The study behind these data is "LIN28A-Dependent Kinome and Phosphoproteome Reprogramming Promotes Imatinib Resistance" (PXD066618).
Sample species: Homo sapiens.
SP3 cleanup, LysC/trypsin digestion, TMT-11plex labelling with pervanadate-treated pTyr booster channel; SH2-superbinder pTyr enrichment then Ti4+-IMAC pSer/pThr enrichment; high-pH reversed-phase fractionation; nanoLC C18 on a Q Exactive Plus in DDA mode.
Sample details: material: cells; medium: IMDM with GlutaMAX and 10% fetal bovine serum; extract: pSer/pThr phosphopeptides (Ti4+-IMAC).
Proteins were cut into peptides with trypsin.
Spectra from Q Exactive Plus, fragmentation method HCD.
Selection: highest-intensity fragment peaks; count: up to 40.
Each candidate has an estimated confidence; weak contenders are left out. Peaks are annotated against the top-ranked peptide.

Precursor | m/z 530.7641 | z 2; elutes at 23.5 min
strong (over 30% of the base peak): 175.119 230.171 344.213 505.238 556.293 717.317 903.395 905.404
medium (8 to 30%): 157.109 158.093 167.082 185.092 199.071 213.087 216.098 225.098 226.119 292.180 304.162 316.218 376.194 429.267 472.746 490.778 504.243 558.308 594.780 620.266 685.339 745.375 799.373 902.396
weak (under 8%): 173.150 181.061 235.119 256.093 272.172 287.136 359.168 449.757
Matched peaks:
  175.119 y1
  376.194 y3
  505.238 y4
  620.266 y5
  717.317 y6
  344.213 b1
  556.293 b3
  685.339 b4
  799.373 b5
  157.109 y1-18
  158.093 y1-17
  316.218 a1
  185.092 internal PD-28
  213.087 internal PD
  230.171 tag ion
ID: [TMT6plex]-NPDENSR (99%)
Mods: a TMT 6/10/11-plex tag on the N-terminus; Formula: C39[13C]4H70N13[15N]O17; Calculated monoisotopic mass: 1059.5148 Da; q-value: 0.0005; Taxon: Homo sapiens; Stretches of unproven order: none